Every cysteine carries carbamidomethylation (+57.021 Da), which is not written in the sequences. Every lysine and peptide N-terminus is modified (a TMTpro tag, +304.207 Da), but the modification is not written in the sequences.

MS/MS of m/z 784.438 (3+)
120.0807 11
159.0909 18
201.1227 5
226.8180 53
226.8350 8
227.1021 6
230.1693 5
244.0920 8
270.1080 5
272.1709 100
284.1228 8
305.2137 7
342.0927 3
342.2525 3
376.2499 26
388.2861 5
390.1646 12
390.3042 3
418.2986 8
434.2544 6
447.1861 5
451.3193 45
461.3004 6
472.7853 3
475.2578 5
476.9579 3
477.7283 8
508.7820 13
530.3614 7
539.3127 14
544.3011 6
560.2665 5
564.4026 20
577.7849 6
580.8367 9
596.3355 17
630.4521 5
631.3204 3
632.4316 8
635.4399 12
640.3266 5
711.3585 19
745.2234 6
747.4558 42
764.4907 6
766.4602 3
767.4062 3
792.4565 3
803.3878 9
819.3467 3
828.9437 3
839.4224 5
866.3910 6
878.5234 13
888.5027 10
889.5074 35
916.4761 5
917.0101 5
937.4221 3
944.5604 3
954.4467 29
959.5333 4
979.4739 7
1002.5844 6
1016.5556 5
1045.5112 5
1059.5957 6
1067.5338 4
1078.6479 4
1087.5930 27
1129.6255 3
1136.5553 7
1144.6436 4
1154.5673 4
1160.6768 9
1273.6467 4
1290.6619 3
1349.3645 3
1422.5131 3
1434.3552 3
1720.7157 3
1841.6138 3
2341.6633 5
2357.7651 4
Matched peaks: 159.0909 imm(W), 244.0920 internal N(+0.98)GA, 270.1080 internal PN(+0.98)G, 305.2137 cleaved tag, 390.3042 a1, 418.2986 b1, 451.3193 y1, 564.4026 y2, 632.4316 b3, 635.4399 y3, 747.4558 b4, 878.5234 y5, 959.5333 b6, 1016.5556 b7, 1059.5957 a8, 1078.6479 y7, 1087.5930 b8
Call: ITLDPN(+0.98)GAWSLNEAIK
Estimated confidence: 95%
PTMs: deamidation on N6
Theoretical neutral mass: 2350.3030 Da
Bonds covered: 11 of 15
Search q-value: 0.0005
Neutral mass: 2350.292 Da
Residues the ladder does not order: T2-L3, P5-N6, S10-L11, N12-E13

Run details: Digested with trypsin. For these measurements the instrument was Orbitrap Fusion Lumos.